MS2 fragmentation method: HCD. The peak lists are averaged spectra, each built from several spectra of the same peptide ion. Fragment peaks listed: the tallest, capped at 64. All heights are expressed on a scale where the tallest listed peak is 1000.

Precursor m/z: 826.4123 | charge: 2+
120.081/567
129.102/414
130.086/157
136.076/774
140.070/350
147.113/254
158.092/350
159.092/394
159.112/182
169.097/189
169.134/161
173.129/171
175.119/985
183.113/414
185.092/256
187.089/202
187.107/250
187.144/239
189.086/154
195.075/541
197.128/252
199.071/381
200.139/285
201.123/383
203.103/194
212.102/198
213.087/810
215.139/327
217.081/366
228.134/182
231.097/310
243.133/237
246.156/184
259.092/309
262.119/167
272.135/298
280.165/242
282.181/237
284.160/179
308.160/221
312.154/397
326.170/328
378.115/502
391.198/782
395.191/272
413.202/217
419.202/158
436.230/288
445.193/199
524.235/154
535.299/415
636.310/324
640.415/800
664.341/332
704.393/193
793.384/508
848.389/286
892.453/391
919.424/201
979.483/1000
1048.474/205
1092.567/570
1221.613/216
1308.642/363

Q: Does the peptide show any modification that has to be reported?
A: None.

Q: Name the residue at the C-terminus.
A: Arginine, written R.

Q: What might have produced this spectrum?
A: ETLSELSVEEVFNR
Confidence: confident

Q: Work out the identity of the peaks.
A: 979.483 -> y8, 175.119 -> y1, 213.087 -> b2-H2O, 1092.567 -> y9, 120.081 -> imm. F, 793.384 -> y6, 535.299 -> y4, 892.453 -> y7, 1308.642 -> y11, 158.092 -> y1-NH3, 664.341 -> y5, 326.170 -> b3-H2O, 231.097 -> b2, 272.135 -> y2-NH3, 436.230 -> y3, 413.202 -> b4-H2O, 1221.613 -> y10, 445.193 -> int(SVEE), 203.103 -> a2, 419.202 -> y3-NH3

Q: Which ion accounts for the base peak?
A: It is y8 at m/z 979.483: the last 8 residues (SVEEVFNR), charge 1+.

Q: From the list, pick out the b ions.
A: b2.